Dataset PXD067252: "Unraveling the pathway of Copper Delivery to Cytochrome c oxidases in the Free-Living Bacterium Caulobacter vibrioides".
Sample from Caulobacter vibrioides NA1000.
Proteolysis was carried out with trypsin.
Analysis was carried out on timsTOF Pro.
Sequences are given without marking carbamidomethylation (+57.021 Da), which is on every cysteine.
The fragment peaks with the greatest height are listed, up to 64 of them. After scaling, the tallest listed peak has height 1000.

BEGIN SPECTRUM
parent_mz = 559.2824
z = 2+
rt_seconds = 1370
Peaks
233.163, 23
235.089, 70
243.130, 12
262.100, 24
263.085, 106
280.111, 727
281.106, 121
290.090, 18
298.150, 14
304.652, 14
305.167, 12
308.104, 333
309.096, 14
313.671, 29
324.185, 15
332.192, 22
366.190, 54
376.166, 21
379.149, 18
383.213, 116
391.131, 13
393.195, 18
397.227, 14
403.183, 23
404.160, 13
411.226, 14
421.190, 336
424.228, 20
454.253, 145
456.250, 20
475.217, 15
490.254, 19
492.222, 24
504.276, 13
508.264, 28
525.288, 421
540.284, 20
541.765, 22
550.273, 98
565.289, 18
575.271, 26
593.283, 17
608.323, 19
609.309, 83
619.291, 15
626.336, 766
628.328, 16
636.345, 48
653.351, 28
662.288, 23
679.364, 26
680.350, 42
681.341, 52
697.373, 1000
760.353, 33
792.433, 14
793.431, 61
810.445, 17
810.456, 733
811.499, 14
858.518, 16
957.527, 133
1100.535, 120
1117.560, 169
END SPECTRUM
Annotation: y3 +HAR at 383.213; y4 +A at 454.253; y5 +A at 525.288; y6 +T at 626.336; y6++ at 313.671; y7 +A at 697.373; y8 +L at 810.456; y9 +F at 957.527; b2 +CF at 308.104; b3 +L at 421.190; b4 +A at 492.222; b5 +T at 593.283; y3-NH3 at 366.190; y5-NH3 at 508.264; y6-H2O at 608.323; y6-NH3 at 609.309; y7-H2O at 679.364; y7-NH3 at 680.350; y8-NH3 at 793.431; b2-H2O at 290.090; b3-H2O at 403.183; b5-H2O at 575.271; a2 at 280.111; a3 at 393.195; precursor-H2O++ at 550.273; precursor at 1117.560
Leading candidate: CFLATAAHAR
Estimated confidence: 99%
Modifications: only the fixed ones | Calculated monoisotopic mass: 1116.5498 Da | Intensity explained: 83% | Backbone bonds with an ion: 7 of 9 | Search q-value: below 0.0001 | Protein: Exopolyphosphatase (ppx1, A0A0H3C928) | Residues: 395-404 | Species: Caulobacter vibrioides | Observed mass: 1116.550 Da